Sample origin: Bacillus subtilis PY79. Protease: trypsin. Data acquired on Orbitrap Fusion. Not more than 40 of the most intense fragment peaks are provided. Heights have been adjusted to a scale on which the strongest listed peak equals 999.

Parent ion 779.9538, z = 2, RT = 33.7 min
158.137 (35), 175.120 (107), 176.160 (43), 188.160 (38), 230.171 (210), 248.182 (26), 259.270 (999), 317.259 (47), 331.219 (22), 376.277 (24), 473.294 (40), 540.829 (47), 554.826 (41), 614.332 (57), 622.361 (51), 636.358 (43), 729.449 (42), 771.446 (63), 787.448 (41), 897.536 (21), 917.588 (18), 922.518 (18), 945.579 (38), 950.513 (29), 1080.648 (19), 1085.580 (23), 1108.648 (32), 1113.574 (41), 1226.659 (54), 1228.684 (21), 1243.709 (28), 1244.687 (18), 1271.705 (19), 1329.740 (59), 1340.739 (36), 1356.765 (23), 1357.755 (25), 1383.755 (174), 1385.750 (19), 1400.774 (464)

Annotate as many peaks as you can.
m/z 175.120: y1
m/z 614.332: y4
m/z 1228.684: y7
m/z 331.219: b1
m/z 945.579: b4
m/z 473.294: b4^2
m/z 1108.648: b5
m/z 554.826: b5^2
m/z 1271.705: b6
m/z 636.358: b6^2
m/z 917.588: a4
m/z 1080.648: a5
m/z 1243.709: a6
m/z 771.446: precursor-NH3^2
m/z 230.171: tag ion

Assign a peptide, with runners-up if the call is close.
[TMT6plex]-TQK[TMT6plex]EYYLR
Confidence: high
Lower-ranked matches: none in contention

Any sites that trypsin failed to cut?
1 left uncut: after K3.

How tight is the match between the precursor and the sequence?
Referenced to the computed m/z of 779.9533, the error is +0.6 ppm.